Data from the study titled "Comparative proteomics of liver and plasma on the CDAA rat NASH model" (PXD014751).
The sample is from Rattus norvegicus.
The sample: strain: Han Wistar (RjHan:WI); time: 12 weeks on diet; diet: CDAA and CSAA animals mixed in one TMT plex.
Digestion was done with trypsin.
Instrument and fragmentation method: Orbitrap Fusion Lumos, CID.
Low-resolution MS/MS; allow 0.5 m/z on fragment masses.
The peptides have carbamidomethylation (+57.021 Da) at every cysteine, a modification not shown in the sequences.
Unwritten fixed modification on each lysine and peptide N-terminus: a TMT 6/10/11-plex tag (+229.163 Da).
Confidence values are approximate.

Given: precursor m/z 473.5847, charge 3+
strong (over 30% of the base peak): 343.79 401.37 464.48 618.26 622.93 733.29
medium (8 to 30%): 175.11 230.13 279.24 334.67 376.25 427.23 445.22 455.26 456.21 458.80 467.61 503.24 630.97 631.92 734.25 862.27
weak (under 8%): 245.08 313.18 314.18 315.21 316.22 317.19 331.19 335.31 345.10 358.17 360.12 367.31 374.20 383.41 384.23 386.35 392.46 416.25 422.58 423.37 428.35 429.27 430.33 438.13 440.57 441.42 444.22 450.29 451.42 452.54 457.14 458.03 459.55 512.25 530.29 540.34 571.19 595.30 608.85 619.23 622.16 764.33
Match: SGEDDELLRR
Posterior probability: 99%
Mass error: -2.9 ppm; Matched intensity: 60%; Bond coverage: 9 of 9; Protein: Protein unc-45 homolog A (Unc45a, Q32PZ3); Organism: Rattus norvegicus; Neutral mass: 1417.732 Da; Termini: one end was not made by the enzyme
Assigned peaks: y1 = 175.11, y4 2+ = 279.24, y2-H2O = 313.18, y2-NH3 = 314.18, b1 = 317.19, y2 = 331.19, y5-H2O 2+ = 334.67, y5 2+ = 343.79, b2 = 374.20, y6 2+ = 401.37, y3-NH3 = 427.23, y3-NH3 isotope = 428.35, y3 = 444.22, y7 2+ = 458.80, prec-H2O 3+ = 467.61, b3 = 503.24, y4-NH3 = 540.34, b4 = 618.26, b4 isotope = 619.23, b9 2+ = 622.93, b5 = 733.29, b5 isotope = 734.25, b6 = 862.27